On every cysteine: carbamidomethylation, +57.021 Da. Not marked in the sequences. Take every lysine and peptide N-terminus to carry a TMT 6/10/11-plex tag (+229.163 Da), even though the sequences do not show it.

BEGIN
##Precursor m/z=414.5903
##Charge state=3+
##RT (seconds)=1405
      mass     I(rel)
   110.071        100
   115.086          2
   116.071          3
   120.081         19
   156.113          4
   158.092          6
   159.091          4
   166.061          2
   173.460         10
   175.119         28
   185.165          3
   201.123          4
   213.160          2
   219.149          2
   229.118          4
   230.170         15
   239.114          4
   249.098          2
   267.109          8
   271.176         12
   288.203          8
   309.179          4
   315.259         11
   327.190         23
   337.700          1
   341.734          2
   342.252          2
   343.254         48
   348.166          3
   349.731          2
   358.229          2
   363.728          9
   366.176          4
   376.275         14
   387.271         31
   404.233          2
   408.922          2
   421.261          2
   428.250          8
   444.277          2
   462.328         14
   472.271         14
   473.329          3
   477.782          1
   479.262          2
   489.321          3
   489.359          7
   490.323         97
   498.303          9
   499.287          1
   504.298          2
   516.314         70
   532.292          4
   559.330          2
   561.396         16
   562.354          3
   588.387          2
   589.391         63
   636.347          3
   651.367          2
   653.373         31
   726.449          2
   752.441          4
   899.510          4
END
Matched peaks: 110.07 = Imm-H, 120.08 = Imm-F, 158.09 = y1-NH3, 175.12 = y1, 185.17 = int VL-CO, 201.12 = int EV-CO, 213.16 = int VL, 229.12 = int EV, 230.17 = tag ion, 239.11 = int HE-CO, 249.10 = int HE-H2O, 267.11 = int HE, 271.18 = y2-NH3, 288.20 = y2, 315.26 = a1, 327.19 = y5 2+, 343.25 = b1, 348.17 = int VHE-H2O, 363.73 = b4 2+, 366.18 = int VHE, 387.27 = y3, 428.25 = b5 2+, 462.33 = a2, 477.78 = b6 2+, 479.26 = int HEVL, 490.32 = b2, 498.30 = y4-H2O, 499.29 = y4-NH3, 516.31 = y4, 561.40 = a3, 589.39 = b3, 636.35 = y5-NH3, 653.37 = y5, 726.45 = b4, 752.44 = y6, 899.51 = y7
Peptide matches:
1. LFVHEVLR (confidence 0.99)
Modified residues: only the fixed ones; Calculated monoisotopic mass: 1240.7495 Da; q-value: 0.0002; Species: Homo sapiens; Precursor neutral mass: 1240.749 Da; Order not fixed by the main ion series: none

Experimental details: Species of origin: Homo sapiens. Proteins were digested with trypsin. Instrument: Orbitrap Fusion; fragmentation: HCD.